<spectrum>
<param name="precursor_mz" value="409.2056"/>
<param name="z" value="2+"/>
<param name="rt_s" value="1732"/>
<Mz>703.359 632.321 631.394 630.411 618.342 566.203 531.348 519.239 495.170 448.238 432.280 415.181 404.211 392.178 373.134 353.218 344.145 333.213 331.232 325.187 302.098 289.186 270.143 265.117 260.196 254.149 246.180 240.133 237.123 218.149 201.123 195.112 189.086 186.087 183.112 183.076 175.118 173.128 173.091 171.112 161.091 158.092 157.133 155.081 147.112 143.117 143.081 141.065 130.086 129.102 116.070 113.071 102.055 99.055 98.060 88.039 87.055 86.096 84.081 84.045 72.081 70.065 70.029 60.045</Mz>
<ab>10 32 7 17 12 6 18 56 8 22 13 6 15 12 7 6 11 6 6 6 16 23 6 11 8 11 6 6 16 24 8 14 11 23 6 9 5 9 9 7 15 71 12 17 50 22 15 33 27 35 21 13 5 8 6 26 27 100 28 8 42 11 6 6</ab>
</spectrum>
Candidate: NALDDAAK
Match probability: 99%
Molecular formula: C33H56N10O14
Explained intensity: 55%
Bonds covered: 7 of 7
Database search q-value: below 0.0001
Protein: Signal peptidase complex subunit 2 (MEDL_27263, A0A8S3RX54)
Position in protein: 23-30
Organism: Mytilus edulis
Stretches of unproven order: none
Fragment ions: immonium K-17 84.08, immonium L/I 86.10, a1 87.06, immonium D 88.04, y1-18 129.10, y1-17 130.09, internal-AA 143.08, y1 147.11, a2 158.09, b2 186.09, y2-17 201.12, y2 218.15, y3 289.19, internal-DDA 302.10, internal-LDD 344.15, internal-DDAA 373.13, y4 404.21, internal-ALDD 415.18, y5 519.24, y6 632.32, y7 703.36

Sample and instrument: The analysed material came from Mytilus edulis. The sample: material: digestive gland mitochondria; extract: phosphoprotein enrichment; treatment: normoxic control. Proteins were cut into peptides with trypsin. Data were collected on Q Exactive.